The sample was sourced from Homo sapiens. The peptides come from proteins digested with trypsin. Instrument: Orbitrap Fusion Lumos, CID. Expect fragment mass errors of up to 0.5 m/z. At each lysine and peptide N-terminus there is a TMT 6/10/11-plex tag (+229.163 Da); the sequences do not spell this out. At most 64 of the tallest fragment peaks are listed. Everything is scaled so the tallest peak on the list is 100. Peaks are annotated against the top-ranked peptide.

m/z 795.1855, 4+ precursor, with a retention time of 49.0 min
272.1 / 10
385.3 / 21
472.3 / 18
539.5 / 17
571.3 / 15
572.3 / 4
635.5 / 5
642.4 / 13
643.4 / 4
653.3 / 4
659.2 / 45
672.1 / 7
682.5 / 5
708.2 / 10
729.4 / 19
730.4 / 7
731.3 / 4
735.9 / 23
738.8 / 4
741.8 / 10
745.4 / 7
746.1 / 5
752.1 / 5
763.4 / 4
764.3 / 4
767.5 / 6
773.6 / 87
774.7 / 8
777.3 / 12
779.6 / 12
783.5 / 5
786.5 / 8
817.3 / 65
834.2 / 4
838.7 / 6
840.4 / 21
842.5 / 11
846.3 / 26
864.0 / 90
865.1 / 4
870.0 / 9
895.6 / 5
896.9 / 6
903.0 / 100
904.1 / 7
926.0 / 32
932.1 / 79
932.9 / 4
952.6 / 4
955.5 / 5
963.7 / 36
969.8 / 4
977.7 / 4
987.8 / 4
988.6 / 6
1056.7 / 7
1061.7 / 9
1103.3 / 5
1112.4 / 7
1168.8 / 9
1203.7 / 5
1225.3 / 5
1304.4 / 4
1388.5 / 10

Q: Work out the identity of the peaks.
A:
- y2 +PR, 272.1
- y3 +L, 385.3
- y4 +S, 472.3
- y5 +V, 571.3
- y6 +A, 642.4
- y7 +S, 729.4
- y8 +L, 842.5
- y9 +L, 955.5
- y10 +T, 1056.7
- y11 +F, 1203.7
- y14++ +NNA, 752.1
- b8++, 539.5
- b11++ +PPA, 672.1
- b12++ +F, 745.4
- b14++ +WN, 895.6
- b15++ +N, 952.6
- b17++ +AF, 1061.7
- b19++ +TL, 1168.8
- b20++ +L, 1225.3
- b22++ +SA, 1304.4
- b24-H2O++, 1388.5
- y5 isotope, 572.3
- y6 isotope, 643.4
- y7 isotope, 730.4

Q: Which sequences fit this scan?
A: VTGQHPEVPPAFWNNAFTLLSAVSLPR
Assignment confidence: 99%
Competing matches: none close

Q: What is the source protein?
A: Nucleolar complex protein 4 homolog (NOC4L, Q9BVI4), residues 195 to 221.

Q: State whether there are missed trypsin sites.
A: None present.

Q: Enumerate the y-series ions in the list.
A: y2, y3, y4, y5, y6, y7, y8, y9, y10, y11 and y14.

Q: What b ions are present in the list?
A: b8, b11, b12, b14, b15, b17, b19, b20 and b22.